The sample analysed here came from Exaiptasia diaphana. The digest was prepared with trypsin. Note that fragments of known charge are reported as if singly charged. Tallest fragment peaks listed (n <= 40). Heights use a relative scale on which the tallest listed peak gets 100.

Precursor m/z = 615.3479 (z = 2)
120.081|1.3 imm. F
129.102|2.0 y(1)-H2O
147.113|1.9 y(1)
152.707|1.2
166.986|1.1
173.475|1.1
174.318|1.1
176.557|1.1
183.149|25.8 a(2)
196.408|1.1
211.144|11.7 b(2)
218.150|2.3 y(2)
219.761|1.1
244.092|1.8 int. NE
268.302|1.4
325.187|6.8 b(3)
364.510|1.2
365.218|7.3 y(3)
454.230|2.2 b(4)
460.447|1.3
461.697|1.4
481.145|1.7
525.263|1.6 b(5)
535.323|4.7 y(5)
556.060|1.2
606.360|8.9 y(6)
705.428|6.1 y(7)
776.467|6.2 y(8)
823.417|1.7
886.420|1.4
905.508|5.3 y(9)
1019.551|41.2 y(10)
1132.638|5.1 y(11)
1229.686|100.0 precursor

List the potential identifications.
PINEAVAGIFAK
Confidence: very high

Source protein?
Myosin heavy chain (A0A913XA98), residues 595 to 606 (not unique: other genes encoding it, 1).